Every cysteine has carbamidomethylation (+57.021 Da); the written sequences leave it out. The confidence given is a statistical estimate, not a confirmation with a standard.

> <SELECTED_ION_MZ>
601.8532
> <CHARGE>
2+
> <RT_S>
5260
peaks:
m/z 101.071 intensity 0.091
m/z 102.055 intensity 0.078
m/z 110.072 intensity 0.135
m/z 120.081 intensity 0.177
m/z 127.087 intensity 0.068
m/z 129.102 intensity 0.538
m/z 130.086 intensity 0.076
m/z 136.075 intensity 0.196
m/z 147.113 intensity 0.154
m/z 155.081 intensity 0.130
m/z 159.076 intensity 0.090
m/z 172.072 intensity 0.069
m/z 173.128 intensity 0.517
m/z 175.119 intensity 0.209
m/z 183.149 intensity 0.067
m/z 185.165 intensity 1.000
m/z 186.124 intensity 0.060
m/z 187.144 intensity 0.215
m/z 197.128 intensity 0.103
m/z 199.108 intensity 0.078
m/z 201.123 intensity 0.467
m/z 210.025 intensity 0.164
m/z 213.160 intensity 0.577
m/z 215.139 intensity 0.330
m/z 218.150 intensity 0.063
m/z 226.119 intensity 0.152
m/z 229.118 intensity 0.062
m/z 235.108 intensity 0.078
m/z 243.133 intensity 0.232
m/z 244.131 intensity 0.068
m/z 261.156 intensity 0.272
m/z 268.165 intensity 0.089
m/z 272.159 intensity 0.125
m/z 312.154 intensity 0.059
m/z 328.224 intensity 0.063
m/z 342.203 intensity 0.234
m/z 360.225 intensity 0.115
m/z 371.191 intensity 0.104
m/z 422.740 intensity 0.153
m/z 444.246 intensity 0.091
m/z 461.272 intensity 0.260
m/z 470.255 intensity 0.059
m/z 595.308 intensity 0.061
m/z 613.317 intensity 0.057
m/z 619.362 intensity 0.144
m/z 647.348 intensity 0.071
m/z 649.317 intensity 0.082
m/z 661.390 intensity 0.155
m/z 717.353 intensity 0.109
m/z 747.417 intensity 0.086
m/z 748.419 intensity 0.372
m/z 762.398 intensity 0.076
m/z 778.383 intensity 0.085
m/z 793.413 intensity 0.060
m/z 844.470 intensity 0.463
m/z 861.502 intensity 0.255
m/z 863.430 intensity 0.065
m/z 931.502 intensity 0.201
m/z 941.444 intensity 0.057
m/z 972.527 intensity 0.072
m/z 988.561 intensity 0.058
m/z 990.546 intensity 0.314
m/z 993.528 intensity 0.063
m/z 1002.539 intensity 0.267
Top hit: VLELSSITVNK - high
Elemental formula: C53H95N13O18
Calculated monoisotopic mass: 1201.6918 Da
Bonds covered: 8 of 10
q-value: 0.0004
What each peak is:
147.11  y1
261.16  y2
360.23  y3
461.27  y4
661.39  y6
748.42  y7
861.50  y8
990.55  y9
213.16  b2
342.20  b3
129.10  y1-18
130.09  y1-17
244.13  y2-17
444.25  y4-17
844.47  y8-17
422.74  y8-17^2
972.53  y9-18
185.17  a2
173.13  int(LS-28)
187.14  int(IT-28)
197.13  int(IT-18)
201.12  int(LS)
215.14  int(IT)
243.13  int(LE)
102.06  imm. E

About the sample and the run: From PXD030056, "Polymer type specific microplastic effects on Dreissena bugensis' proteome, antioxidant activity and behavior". The sample is from Dreissena rostriformis bugensis. Sample details: material: digestive gland. Protease used: trypsin. Run on Q Exactive HF-X.